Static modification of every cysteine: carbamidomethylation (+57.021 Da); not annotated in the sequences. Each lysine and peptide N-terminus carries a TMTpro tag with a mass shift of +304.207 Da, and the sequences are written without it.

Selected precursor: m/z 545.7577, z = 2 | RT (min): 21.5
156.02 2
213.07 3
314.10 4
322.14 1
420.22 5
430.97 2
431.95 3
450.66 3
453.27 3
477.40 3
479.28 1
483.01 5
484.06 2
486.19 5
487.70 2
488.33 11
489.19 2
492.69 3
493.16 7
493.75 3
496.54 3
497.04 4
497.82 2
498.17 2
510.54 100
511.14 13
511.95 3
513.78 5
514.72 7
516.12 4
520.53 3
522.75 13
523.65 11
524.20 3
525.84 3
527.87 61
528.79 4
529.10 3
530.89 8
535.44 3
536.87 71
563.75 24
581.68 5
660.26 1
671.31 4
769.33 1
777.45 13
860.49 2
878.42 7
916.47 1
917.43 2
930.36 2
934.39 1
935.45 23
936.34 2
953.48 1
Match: DNGGETGH 98%
Calculated monoisotopic mass: 1089.5012 Da
Precursor mass error: -0.3 ppm
Bond coverage: 4 of 7
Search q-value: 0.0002
Order not shown by the fragments: N2-E5
Ion assignments: [(213.07, "y(2)"), (314.10, "y(3)"), (420.22, "b(1)"), (536.87, "p-H2O 2+"), (671.31, "y(7)"), (777.45, "b(5)"), (878.42, "b(6)"), (917.43, "b(7)-H2O"), (935.45, "b(7)"), (936.34, "b(7) iso1")]

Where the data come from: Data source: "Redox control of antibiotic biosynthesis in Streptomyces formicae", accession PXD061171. Organism: Streptomyces formicae. The sample: material: whole-cell biomass; medium: SFM agar; time: 5 days growth. The digesting enzyme was trypsin. Measured on Orbitrap Eclipse (CID). Fragment m/z values are accurate only to about 0.5.